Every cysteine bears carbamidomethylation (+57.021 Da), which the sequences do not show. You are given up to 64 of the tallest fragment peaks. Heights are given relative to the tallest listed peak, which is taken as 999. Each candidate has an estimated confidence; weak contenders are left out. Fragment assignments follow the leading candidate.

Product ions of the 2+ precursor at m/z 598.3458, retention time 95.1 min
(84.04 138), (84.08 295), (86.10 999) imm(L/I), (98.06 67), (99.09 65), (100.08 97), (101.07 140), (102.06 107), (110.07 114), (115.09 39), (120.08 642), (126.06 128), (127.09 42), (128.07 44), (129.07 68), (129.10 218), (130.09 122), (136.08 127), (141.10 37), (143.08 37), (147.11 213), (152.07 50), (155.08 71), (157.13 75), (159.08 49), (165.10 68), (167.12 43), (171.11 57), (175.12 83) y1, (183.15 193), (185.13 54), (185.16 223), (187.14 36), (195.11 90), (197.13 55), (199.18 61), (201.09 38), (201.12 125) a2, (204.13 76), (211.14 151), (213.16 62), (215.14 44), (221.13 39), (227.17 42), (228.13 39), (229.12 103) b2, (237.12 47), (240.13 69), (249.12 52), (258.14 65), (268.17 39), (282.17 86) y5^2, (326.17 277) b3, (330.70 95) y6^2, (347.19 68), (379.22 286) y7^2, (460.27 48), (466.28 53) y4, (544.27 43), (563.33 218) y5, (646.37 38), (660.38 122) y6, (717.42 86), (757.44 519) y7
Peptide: N(+0.98)LPLPPPPPPR, probability 0.98
Modifications: deamidation on N1 | Elemental formula: C57H90N14O14 | Precursor mass error: +0.8 ppm | Bond coverage: 7 of 10 | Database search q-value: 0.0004 | Protein match: Heterogeneous nuclear ribonucleoprotein K (HNRNPK, A0A674H351) | Residues: 283-293 | Neutral mass: 1194.677 Da | Residues whose order the peaks leave open: N1-L2

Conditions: Material from Taeniopygia guttata was analysed. Experimental condition: run type: fraction series; extract: RIPA buffer protein extract, SDS-PAGE in-gel tryptic digest. Protease for the digest: trypsin. Spectra were recorded on Q Exactive using HCD fragmentation.